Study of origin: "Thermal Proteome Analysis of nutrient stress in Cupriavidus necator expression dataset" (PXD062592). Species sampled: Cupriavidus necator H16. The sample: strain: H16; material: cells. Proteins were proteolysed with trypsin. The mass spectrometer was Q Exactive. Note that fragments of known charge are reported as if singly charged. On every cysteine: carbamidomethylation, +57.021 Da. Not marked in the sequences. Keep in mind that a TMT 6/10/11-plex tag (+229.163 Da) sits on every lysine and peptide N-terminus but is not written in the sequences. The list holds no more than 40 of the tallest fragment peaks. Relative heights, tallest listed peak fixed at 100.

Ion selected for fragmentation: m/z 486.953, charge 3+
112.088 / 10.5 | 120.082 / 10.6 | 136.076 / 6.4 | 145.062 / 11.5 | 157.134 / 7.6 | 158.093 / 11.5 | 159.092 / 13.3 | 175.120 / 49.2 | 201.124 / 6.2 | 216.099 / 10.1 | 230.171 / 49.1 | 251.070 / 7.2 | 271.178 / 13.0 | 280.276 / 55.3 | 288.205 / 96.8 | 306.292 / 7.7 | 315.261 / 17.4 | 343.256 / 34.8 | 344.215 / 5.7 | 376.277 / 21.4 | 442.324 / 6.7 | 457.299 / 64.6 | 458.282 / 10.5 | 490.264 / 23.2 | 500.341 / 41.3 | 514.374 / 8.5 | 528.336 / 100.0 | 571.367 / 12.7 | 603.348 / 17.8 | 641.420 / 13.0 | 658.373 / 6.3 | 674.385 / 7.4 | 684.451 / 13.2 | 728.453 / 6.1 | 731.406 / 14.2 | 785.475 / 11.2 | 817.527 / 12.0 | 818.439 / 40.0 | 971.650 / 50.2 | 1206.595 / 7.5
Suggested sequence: LNAISGAISDLR
Assignment confidence: very high, 99%
Explained intensity: 71%
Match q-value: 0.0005
Precursor neutral mass: 1457.837 Da
Stretches of unproven order: S9-D10
Fragment assignments: b3+ at 528.336, y2+ at 288.205, b2+ at 457.299, y1+ at 175.120, intact tag at 230.171, a3+ at 500.341, y8+ at 818.439, b1+ at 343.256, y4+ at 490.264, y5+ at 603.348, a1+ at 315.261, y7+ at 731.406, b4+ at 641.420, y2-NH3+ at 271.178, y1-NH3+ at 158.093, SG internal at 145.062, b6+ at 785.475, immonium R-NH3 at 112.088, SGA internal at 216.099, y6+ at 674.385, IS internal at 201.124, b5+ at 728.453